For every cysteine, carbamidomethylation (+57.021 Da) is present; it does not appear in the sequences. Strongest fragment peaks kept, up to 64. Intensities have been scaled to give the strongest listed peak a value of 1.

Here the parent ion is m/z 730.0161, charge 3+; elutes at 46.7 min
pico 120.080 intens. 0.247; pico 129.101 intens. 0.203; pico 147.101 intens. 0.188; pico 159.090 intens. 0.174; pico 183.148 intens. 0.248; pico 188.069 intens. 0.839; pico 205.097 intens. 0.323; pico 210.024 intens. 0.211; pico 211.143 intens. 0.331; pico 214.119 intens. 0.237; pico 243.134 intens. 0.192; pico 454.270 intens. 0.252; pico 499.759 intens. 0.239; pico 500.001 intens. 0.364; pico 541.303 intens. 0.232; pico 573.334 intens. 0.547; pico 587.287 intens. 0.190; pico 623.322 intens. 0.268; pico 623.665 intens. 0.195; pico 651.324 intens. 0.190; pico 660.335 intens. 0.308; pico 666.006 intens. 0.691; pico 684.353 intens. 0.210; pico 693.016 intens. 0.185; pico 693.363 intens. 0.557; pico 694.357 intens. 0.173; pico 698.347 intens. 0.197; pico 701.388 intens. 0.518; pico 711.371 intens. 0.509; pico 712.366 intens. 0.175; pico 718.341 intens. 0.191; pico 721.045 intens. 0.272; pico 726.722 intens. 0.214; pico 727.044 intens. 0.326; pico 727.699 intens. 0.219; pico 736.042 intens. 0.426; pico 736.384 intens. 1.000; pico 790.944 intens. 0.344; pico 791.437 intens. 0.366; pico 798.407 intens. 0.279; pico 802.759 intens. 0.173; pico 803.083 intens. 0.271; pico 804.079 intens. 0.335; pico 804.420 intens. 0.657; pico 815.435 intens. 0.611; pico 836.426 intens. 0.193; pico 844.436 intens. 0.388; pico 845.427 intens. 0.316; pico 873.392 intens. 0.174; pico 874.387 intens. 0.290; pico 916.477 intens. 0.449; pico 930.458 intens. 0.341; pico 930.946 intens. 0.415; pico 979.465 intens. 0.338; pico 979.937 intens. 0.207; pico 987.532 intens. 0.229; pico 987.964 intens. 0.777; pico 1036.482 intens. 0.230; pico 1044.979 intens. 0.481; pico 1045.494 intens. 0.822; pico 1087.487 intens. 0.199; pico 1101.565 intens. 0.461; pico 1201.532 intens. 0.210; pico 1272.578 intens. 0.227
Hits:
1) VNDGDMRLADGGATNQGRVEI [0.99]
Theoretical neutral mass: 2187.0338 Da
Precursor error: -3.4 ppm
Bond coverage: 10 of 20
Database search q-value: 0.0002
Taxon: Homo sapiens
Residues whose order the peaks leave open: G4-D5, M6-D10, G17-I21
Fragment annotation:
b2: 214.119
y2-H2O: 243.134
y5: 573.334
y6: 701.388
y7-NH3: 798.407
y7: 815.435
y16(2+): 844.436
y8: 916.477
y18(2+): 930.458
y19-NH3(2+): 979.465
y9: 987.532
y19(2+): 987.964
y20-NH3(2+): 1036.482
y20(2+): 1044.979
b10: 1087.487
y11: 1101.565
b12: 1201.532
b13: 1272.578

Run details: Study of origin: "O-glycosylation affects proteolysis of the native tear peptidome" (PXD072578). Sampled organism(s): Homo sapiens. Conditions of this sample: material: tear fluid; extract: endogenous peptides (10 kDa filtrate). Take into account that no protease digestion was applied to these peptides. Note that the data were acquired on Orbitrap Eclipse with HCD fragmentation.